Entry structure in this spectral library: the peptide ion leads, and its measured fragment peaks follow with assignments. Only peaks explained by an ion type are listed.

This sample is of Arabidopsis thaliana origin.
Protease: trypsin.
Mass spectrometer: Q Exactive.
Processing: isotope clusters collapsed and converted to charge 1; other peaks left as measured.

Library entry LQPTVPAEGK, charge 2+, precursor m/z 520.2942
129.102	4	y1-H2O
141.102	3	internal PA-CO
147.112	3	y1
169.097	1	internal PA
169.133	1	internal VP-CO
171.112	3	internal PT-CO
183.113	2	internal TV-H2O
186.123	2	y2-H2O
197.128	1	internal VP
199.107	3	internal PT
201.122	3	internal TV
204.134	2	y2
214.154	1	a2
225.123	11	b2-NH3
242.149	21	b2
298.138	5	internal PAE
298.176	2	internal PTV
454.745	4	y9-H2O++
483.256	2	y5-H2O
501.265	58	y5
595.310	2	internal PTVPAE
600.332	8	y6
701.380	2	y7
798.434	100	y8
Posterior probability: 99%

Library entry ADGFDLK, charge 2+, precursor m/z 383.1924
120.081	20	imm F
129.102	19	y1-H2O
130.086	10	y1-NH3
147.112	27	y1
159.076	37	a2
173.055	1	internal DG
177.102	10	internal GF-CO
187.071	27	b2
201.123	6	internal DL-CO
205.097	12	internal GF
229.117	1	internal DL
242.186	7	y2-H2O
243.170	1	y2-NH3
244.092	3	b3
260.196	70	y2
263.102	6	internal FD
320.123	61	internal DGF
375.223	25	y3
433.206	2	internal GFDL
435.150	23	internal DGFD
522.291	8	y4
561.304	1	y5-H2O
579.312	100	y5
676.328	30	y6-H2O
694.338	70	y6
Posterior probability: 99%

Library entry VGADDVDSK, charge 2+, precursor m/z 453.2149
129.102	21	a2
157.097	14	b2
234.144	18	y2
349.170	14	y3
448.239	3	y4
563.267	15	y5
678.289	12	y6
749.327	17	y7
806.349	100	y8
Posterior probability: 99%

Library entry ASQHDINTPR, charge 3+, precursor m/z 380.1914
131.081	9	a2
175.118	29	y1
253.092	16	internal HD
255.144	11	y2-NH3
270.112	5	b5++
272.170	43	y2
373.217	37	y3
418.205	23	y7-NH3++
468.183	7	internal SQHD
469.249	12	y4-H2O
470.235	13	y4-NH3
481.741	30	y8-H2O++
482.235	21	y8-NH3++
487.260	64	y4
525.753	20	y9-NH3++
539.219	34	b5
600.342	36	y5
697.353	14	y6-H2O
715.370	70	y6
835.404	7	y7-NH3
852.428	100	y7
1067.518	39	y9
Posterior probability: 99%

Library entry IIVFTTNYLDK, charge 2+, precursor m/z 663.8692
120.081	13	imm F
129.102	11	y1-H2O
130.086	8	y1-NH3
136.075	8	imm Y
147.112	11	y1
185.164	6	internal IV-CO
199.180	100	a2
201.123	12	internal LD-CO
213.159	5	internal IV
219.149	8	internal VF-CO
227.175	75	b2
229.117	9	internal LD
247.143	4	internal VF
262.138	4	y2
326.243	9	b3
348.192	2	internal VFT
375.223	7	y3
538.285	12	y4
541.779	3	y9-H2O++
635.304	3	y5-NH3
652.329	8	y5
753.374	13	y6
854.424	46	y7
983.481	2	y8-H2O
1001.490	72	y8
1082.543	4	y9-H2O
1100.560	97	y9
1213.642	4	y10
Posterior probability: 99%